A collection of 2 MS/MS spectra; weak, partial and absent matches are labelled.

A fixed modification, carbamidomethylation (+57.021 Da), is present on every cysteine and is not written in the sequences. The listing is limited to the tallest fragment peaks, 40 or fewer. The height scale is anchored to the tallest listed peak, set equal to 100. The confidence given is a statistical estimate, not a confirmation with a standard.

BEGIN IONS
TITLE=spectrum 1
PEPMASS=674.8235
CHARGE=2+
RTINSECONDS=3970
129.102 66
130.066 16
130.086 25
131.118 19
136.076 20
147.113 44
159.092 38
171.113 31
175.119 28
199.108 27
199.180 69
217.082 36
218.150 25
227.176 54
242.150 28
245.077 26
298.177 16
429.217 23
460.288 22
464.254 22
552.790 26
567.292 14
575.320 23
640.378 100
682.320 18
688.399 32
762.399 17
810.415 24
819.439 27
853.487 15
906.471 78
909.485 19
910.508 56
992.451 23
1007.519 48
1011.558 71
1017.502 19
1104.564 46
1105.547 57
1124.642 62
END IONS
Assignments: 906.471 y8; 1007.519 y9; 1104.564 y10; 217.082 a2; 688.399 y6; 175.119 y1; 819.439 y7; 552.790 y10(2+); 245.077 b2; 575.320 y5; 460.288 y4
Best match: DEPTSMLDVSVR [very high]
Monoisotopic mass: 1347.6340 Da
Protein match: Oligopeptide/dipeptide ABC transporter, ATP-binding protein (Ferpe_1458, H9UDD4)
Neutral mass: 1347.632 Da
Termini: one end was not made by the enzyme

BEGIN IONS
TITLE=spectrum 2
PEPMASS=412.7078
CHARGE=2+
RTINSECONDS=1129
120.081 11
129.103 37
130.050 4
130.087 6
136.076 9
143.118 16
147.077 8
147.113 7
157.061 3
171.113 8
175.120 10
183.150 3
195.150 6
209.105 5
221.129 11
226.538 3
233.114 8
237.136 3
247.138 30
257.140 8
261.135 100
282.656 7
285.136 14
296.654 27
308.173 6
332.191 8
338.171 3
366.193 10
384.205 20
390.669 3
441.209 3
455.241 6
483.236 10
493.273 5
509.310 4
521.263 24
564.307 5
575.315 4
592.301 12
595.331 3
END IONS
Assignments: 261.135 b4(2+); 296.654 b5(2+); 521.263 b4; 384.205 b3; 143.118 int(AV-28); 285.136 b2; 592.301 b5; 120.081 Imm-F; 366.193 b3-18; 257.140 a2; 171.113 int(AV); 233.114 y2; 455.241 int(FVHA); 308.173 int(VHA); 564.307 a5; 209.105 int(HA); 237.136 int(VH); 441.209 y4
Best match: HFVHAVD [moderate]
Neutral mass: 823.401 Da

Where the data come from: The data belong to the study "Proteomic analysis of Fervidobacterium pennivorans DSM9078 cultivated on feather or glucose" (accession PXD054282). The sample comes from Fervidobacterium pennivorans DSM 9078. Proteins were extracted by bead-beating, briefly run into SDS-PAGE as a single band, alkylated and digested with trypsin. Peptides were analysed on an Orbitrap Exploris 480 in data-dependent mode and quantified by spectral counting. Conditions of this sample: strain: DSM 9078; genome: CP003260. Protein digestion was performed with trypsin. MS/MS acquired on Orbitrap Exploris 480.